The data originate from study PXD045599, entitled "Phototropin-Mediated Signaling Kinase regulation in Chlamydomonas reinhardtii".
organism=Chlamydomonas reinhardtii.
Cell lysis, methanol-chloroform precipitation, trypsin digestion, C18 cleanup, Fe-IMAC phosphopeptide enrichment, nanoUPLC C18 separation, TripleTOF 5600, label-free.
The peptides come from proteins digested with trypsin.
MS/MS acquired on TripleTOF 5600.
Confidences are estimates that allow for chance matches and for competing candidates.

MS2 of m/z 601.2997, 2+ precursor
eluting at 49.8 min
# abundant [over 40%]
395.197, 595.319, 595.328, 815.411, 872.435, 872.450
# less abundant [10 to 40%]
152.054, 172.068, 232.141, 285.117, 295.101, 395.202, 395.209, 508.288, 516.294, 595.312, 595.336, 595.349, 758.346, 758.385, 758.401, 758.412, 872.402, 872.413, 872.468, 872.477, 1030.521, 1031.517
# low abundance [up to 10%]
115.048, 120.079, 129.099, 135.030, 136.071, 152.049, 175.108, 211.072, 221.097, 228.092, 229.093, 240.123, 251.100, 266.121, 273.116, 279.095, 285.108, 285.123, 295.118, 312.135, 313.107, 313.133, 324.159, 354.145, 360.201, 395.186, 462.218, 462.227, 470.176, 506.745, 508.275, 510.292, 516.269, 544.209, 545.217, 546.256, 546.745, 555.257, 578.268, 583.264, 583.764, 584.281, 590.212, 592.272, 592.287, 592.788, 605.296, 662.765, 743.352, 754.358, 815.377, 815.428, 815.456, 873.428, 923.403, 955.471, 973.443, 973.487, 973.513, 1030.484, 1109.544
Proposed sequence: GNGTGGYSIYGR - 90%
Modifications: none | Chemical formula: C51H76N16O18 | Share of listed intensity explained: 26% | Bonds covered: 9 of 11 | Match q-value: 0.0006 | Observed mass: 1200.585 Da
Peak assignments: b2 (172.068); b3 (229.093); y2 (232.141); b4-H2O (312.135); y3 (395.202); y10-H2O++ (506.745); y4 (508.288); b7-NH3 (590.212); precursor-H2O++ (592.272); y5 (595.319); y6 (758.385); y7 (815.411); y8 (872.435); y9-H2O (955.471); y9 (973.487); y10 (1030.484)